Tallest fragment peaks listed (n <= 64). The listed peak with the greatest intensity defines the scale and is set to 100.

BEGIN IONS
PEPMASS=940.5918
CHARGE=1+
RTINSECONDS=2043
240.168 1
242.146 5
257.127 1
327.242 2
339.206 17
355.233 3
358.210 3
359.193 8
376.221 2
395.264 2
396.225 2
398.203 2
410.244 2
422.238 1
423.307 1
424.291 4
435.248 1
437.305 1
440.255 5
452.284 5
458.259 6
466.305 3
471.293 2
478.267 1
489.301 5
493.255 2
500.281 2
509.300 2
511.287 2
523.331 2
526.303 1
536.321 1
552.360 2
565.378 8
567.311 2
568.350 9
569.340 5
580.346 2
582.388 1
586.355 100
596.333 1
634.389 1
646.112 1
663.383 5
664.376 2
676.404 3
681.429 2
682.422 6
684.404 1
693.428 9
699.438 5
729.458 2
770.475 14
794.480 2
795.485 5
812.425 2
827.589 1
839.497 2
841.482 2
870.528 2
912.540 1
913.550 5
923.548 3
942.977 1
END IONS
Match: AVALPLQTK - 0.99
Chemical formula: C43H77N11O12 | Theoretical neutral mass: 939.5753 Da | Mass error: +9.8 ppm | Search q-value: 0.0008 | From protein: Pleiotropic regulator 1 (PLRG1, O43660) | Location: 127-135 | Organism: Homo sapiens | Residues whose order the peaks leave open: A1-V2
What each peak is: 376.221 = y3+ +QTK; 489.301 = y4+ +L; 586.355 = y5+ +P; 699.438 = y6+ +L; 770.475 = y7+ +A; 242.146 = b3+ +AVA; 355.233 = b4+ +L; 452.284 = b5+ +P; 693.428 = b7+ +LQ; 794.480 = b8+ +T; 358.210 = y3-H2O+; 471.293 = y4-H2O+; 568.350 = y5-H2O+; 681.429 = y6-H2O+; 676.404 = b7-NH3+; 327.242 = a4+; 424.291 = a5+; 923.548 = parent-NH3+; 339.206 = internal PLQ; 395.264 = internal ALPL; 440.255 = internal PLQT

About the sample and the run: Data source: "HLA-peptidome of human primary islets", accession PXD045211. The specimen is from Homo sapiens. Sample details: material: pancreatic islets; clinical group: non-diabetic donor; treatment: none (untreated); extract: HLA class I-bound peptides (W6/32 immunoprecipitation). Peptides analyzed as is, no protease digest. Acquired on timsTOF SCP.